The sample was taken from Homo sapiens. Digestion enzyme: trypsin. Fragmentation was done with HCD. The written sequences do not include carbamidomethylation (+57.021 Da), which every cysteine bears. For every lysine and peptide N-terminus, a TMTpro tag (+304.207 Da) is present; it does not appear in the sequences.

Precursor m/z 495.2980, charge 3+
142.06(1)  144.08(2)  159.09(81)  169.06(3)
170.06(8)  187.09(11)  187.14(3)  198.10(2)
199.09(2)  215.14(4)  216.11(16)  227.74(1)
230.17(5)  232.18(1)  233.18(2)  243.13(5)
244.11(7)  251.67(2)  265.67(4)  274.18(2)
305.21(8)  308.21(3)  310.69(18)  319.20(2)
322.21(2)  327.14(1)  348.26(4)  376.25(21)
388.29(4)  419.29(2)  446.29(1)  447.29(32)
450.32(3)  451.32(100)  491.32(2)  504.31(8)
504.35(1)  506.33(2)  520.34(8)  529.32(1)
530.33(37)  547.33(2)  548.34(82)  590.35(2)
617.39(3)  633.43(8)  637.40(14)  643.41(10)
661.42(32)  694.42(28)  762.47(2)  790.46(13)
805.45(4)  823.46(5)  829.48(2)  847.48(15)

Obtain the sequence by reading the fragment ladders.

The precursor ion at m/z 495.2980 carries charge 3+, so its neutral mass is 1482.872 Da.

y series from the C-terminal end, starting value H2O + H+ (19.018):
y1 451.32: +432.30 = K(+304.21)
y2 637.40: +186.08 = W
y3 694.42: +57.02 = G
y4 823.46: +129.04 = E
Last y ion to MH+: 660.42 = unidentified residues

Take a proton (1.007) as the start and read the b series from the N-terminus:
b1 376.25: +375.24 = A with the terminal +304.21
b2 447.29: +71.04 = A
b3 548.34: +101.05 = T
b4 661.42: +113.08 = L/I
b5 790.46: +129.04 = E
b6 847.48: +57.02 = G
Between the last b ion and the whole peptide (MH+ - H2O): 618.39 = a gap that could be K(+304.21) + W

Spectrum assigned to AATLEGWK (calc. 1482.869 Da). The ladders do not distinguish L from I.

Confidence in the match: 0.99
Peak assignments:
- 159.09: Imm-W
- 187.14: int(TL-CO)
- 215.14: int(TL)
- 216.11: int(GW-CO)
- 243.13: int(LE)
- 244.11: int(GW)
- 305.21: intact tag
- 310.69: y2-NH3++
- 319.20: y2++
- 348.26: a1
- 376.25: b1
- 419.29: a2
- 447.29: b2
- 451.32: y1
- 520.34: a3
- 530.33: b3-H2O
- 548.34: b3
- 633.43: a4
- 637.40: y2
- 643.41: b4-H2O
- 661.42: b4
- 694.42: y3
- 762.47: a5
- 790.46: b5
- 805.45: y4-H2O
- 823.46: y4
- 829.48: b6-H2O
- 847.48: b6